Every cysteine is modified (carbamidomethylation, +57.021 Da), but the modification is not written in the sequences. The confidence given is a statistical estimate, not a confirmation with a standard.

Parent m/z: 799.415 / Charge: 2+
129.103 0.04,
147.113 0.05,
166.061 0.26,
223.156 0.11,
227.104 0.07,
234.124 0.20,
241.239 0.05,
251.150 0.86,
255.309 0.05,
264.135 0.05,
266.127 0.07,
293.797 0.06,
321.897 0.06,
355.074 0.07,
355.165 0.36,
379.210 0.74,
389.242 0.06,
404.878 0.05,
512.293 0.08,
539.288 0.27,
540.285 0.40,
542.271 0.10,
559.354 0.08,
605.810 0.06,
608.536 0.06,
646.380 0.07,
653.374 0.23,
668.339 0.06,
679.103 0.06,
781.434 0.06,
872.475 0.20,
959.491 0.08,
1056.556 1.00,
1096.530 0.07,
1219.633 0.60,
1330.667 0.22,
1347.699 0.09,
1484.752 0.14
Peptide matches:
#1 IHQYPSPESGLLEK	0.99
Mods: none; Calculated monoisotopic mass: 1596.8148 Da; Share of listed intensity explained: 64%; Cleavages seen: 10 of 13; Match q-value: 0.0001; Source protein: AP-3 complex subunit delta (LOC113493523, A0A7E5VGD4); Location: 854-867; Species: Trichoplusia ni; Neutral mass: 1596.815 Da; Stretches of unproven order: P7-E8, G10-L11, L12-E13
Peaks accounted for: y1 (147.113), y3 (389.242), y5 (559.354), y6 (646.380), y8 (872.475), y9 (959.491), y10 (1056.556), y11 (1219.633), y12 (1347.699), y13 (1484.752), b2 (251.150), b3 (379.210), b4 (542.271), y1-H2O (129.103), y12-NH3 (1330.667), a2 (223.156), int. PE (227.104), int. HQ (266.127)

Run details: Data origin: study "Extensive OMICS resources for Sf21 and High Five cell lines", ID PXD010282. The study covers Spodoptera frugiperda and Trichoplusia ni. Experimental condition: strain: High Five; material: cells; extract: tryptic peptides, high pH reversed-phase prefractionated; method: MaxQuant Andromeda peak list, HCD FTMS. Proteins were digested with trypsin. These are deconvoluted peaks, so an ion of higher charge, the precursor included, can appear at its 1+ m/z.